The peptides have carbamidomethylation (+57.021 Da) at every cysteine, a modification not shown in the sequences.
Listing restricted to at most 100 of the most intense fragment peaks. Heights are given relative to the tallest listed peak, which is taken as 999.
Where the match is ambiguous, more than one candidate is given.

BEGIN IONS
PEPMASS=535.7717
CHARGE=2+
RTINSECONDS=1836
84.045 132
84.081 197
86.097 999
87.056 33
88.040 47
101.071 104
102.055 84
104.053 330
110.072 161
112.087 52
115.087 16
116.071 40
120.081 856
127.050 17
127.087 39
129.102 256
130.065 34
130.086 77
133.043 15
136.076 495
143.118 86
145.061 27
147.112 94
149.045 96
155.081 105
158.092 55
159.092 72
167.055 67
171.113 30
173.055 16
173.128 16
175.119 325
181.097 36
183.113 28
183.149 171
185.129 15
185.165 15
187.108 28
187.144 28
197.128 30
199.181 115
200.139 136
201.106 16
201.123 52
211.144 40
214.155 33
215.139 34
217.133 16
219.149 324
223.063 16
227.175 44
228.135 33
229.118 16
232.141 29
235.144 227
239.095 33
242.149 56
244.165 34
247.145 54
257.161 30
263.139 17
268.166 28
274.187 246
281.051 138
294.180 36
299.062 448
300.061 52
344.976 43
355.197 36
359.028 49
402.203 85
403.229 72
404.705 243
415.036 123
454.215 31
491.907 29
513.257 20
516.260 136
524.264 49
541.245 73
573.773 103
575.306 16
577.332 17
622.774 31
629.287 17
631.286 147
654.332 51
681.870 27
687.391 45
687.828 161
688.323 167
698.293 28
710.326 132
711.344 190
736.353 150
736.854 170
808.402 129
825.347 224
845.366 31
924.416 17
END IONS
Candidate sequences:
#1 VYPGLSCFK - high, 99%
Modifications: only the fixed ones | Formula: C50H75N11O13S | Precursor neutral mass: 1069.529 Da | Residues whose order the peaks leave open: V1-Y2
Interpreted peaks:
  147.112 y1
  294.180 y2
  454.215 y3
  541.245 y4
  654.332 y5
  711.344 y6
  808.402 y7
  404.705 y7^2
  263.139 b2
  924.416 b8
  129.102 y1-H2O
  130.086 y1-NH3
  235.144 a2
  268.166 int PGL
  355.197 int PGLS
  84.081 imm. K-NH3
  86.097 imm. L/I
  120.081 imm. F
  133.043 imm. C(cam)
  136.076 imm. Y

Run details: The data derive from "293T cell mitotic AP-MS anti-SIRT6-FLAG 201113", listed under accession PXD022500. The sample originates from Homo sapiens. Sample conditions: strain: HEK293T; material: cells; treatment: paclitaxel (mitotic arrest); time: mitosis; medium: DMEM with 10% fetal bovine serum; extract: anti-FLAG immunoprecipitation, in-gel digest. The digestion used trypsin. Instrument: Q Exactive HF; fragmentation: HCD.